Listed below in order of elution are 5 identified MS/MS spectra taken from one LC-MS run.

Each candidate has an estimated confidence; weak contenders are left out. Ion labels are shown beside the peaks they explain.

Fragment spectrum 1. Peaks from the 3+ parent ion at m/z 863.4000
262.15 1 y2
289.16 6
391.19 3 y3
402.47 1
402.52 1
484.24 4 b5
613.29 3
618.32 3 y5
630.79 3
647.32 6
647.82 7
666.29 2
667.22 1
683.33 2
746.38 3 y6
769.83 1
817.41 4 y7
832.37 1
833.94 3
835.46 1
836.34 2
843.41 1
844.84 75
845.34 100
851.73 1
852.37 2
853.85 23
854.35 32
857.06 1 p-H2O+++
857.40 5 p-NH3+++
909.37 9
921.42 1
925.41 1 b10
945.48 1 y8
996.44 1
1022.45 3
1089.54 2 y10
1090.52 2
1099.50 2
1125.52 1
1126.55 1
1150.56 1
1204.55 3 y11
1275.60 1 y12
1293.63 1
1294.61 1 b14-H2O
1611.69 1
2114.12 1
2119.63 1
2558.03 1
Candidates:
1. PGISEPDGATAQTSADGSQAQNLESR isolated at M+1 0.90
Explained intensity: 10%
Bonds covered: 11 of 25
Order not fixed by the main ion series: P1-E5, P6-T10, A11-S14, G17-S18, N22-L23, S25-R26

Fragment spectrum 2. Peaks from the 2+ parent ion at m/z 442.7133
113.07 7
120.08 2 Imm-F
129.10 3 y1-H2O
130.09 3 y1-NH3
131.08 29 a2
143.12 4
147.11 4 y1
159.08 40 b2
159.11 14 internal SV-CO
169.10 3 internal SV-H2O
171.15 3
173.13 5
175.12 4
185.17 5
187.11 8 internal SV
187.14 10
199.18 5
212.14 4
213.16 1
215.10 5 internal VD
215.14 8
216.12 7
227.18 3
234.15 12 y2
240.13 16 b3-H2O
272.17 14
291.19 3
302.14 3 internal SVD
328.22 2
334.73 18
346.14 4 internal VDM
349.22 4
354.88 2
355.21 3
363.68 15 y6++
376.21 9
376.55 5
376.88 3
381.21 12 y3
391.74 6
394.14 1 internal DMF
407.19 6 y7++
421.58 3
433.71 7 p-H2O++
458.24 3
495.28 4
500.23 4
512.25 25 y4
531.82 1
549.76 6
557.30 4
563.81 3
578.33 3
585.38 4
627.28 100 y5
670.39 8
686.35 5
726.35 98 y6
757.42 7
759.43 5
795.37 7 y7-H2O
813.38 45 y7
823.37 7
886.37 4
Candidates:
1. ASVDMFSK 0.99
Explained intensity: 69%
Bonds covered: 7 of 7
Order not fixed by the main ion series: none

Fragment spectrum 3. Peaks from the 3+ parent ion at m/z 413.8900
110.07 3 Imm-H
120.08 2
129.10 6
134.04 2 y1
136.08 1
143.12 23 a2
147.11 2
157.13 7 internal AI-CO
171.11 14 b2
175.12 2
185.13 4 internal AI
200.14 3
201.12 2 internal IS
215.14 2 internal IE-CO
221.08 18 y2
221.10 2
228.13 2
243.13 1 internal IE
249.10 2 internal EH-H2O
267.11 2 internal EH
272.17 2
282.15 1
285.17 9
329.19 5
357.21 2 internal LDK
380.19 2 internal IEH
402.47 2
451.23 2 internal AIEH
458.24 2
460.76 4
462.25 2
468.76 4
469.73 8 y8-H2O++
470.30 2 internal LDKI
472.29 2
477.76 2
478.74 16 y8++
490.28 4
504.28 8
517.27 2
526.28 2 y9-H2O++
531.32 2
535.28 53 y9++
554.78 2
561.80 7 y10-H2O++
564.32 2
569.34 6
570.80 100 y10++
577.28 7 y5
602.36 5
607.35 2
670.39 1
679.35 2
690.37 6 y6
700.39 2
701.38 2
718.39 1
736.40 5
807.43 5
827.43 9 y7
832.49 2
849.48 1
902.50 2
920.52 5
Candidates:
1. VAIEHLDKISD 0.99
Explained intensity: 72%
Bonds covered: 8 of 10
Order not fixed by the main ion series: D7-I9

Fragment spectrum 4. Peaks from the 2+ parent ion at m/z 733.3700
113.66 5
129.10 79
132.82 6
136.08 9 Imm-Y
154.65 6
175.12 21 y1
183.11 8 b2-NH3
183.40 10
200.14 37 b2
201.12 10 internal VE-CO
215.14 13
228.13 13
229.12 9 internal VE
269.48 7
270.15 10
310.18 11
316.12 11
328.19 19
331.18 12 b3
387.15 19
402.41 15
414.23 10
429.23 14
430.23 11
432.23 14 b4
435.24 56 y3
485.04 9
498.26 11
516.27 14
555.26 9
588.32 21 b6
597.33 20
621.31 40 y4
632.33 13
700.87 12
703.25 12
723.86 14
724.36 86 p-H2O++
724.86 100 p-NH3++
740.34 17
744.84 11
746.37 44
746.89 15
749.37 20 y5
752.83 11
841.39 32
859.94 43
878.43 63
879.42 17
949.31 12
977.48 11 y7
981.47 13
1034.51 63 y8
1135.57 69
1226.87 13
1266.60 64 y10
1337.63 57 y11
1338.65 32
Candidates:
1. KAMTGVEQWPYR 0.99
Explained intensity: 46%
Bonds covered: 10 of 11
Order not fixed by the main ion series: P10-Y11

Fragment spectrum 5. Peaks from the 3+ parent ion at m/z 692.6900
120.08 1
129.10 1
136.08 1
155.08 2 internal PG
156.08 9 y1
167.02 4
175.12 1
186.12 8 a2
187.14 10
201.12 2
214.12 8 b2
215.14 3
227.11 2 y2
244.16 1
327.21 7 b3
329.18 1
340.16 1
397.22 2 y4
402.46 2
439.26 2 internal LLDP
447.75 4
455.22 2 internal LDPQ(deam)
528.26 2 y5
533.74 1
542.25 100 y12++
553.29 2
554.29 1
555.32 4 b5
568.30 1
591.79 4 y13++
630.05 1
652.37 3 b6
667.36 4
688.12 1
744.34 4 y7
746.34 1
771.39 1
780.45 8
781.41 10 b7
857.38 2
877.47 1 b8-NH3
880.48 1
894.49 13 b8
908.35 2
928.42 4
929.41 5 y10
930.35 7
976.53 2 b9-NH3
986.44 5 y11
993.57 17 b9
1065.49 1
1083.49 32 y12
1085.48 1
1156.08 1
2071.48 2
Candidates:
1. NVLLDPQ(deam)LVPGGGASEMAVAH 0.99
Explained intensity: 76%
Bonds covered: 14 of 20
Order not fixed by the main ion series: N1-V2, L4-D5, G12-A14, S15-E16, A18-V19

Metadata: Sampled organism(s): Homo sapiens. Fragmentation was done with HCD.